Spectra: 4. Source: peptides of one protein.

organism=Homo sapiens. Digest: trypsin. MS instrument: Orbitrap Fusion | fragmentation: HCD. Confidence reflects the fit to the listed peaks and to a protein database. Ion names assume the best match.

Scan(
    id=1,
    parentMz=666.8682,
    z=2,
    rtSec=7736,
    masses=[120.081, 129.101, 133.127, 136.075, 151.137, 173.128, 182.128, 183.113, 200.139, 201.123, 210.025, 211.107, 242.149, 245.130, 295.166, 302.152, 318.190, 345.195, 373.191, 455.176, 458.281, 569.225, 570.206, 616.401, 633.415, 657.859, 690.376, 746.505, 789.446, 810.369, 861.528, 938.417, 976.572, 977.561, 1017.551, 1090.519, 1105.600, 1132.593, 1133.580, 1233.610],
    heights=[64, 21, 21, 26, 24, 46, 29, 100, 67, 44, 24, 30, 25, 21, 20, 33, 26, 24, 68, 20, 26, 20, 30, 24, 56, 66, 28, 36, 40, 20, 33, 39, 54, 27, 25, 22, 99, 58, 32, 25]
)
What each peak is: 133.13 (y1-H2O) | 151.14 (y1) | 200.14 (a2) | 211.11 (b2-NH3) | 242.15 (int(IQ)) | 455.18 (b4-NH3) | 569.23 (b5-H2O) | 570.21 (b5-NH3) | 616.40 (y5-NH3) | 633.42 (y5) | 657.86 (prec-H2O^2) | 746.51 (y6) | 810.37 (b7-H2O) | 861.53 (y7) | 938.42 (b8-H2O) | 1105.60 (y9)
Interpretation: QVEDDIQQLLK[Label:2H(4)]
Confidence: very high

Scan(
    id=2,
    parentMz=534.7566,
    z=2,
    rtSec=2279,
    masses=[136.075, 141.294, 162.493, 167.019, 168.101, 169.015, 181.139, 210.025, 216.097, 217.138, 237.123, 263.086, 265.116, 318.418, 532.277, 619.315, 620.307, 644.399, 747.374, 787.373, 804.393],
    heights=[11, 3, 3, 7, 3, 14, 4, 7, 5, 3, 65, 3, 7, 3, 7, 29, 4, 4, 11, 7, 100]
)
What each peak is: 136.08 (Y immonium) | 181.14 (y1) | 216.10 (int(QS)) | 237.12 (a2) | 265.12 (b2) | 532.28 (y4) | 619.32 (y5) | 747.37 (y6) | 787.37 (y7-NH3) | 804.39 (y7)
Interpretation: TYGQSTYSR[Label:13C(6)]
Confidence: very high

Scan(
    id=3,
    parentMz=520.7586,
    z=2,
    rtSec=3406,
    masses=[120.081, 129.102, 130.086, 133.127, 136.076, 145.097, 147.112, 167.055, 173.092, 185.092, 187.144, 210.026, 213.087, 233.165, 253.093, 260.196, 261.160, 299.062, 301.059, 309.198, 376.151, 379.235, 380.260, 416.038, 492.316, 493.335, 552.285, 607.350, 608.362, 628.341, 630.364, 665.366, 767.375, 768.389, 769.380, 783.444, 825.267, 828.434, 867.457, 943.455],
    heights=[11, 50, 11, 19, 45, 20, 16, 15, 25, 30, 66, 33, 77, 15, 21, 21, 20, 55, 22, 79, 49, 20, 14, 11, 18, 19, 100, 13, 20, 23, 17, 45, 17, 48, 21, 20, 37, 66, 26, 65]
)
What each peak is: 136.08 (Y immonium) | 185.09 (a2) | 213.09 (b2) | 309.20 (y2) | 376.15 (b3) | 552.29 (y5) | 665.37 (y6) | 828.43 (y7) | 943.46 (y8)
Interpretation: PDYLGADQR[Label:13C(6)]
Confidence: very high

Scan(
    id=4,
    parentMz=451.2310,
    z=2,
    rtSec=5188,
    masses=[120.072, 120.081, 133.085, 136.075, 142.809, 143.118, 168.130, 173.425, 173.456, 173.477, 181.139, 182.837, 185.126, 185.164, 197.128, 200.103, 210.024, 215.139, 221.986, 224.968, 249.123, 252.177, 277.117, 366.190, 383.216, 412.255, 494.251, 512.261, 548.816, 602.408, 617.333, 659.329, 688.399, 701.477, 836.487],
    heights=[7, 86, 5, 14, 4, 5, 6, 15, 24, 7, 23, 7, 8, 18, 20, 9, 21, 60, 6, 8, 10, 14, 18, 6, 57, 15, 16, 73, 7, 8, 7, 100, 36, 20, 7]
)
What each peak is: 120.08 (F immonium) | 181.14 (y1) | 215.14 (a2) | 249.12 (int(FE-CO)) | 252.18 (y2) | 277.12 (int(FE)) | 366.19 (y3-NH3) | 383.22 (y3) | 494.25 (y4-H2O) | 512.26 (y4) | 659.33 (y5)
Interpretation: ELFEMAR[Label:13C(6)]
Confidence: very high

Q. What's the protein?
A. 26S proteasome regulatory subunit 7 (PSMC2, P35998).

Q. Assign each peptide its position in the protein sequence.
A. PDYLGADQR (2-10), TYGQSTYSR (35-43), QVEDDIQQLLK (47-57), ELFEMAR (259-265).

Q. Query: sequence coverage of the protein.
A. 8% coverage, from 36 of 433 residues.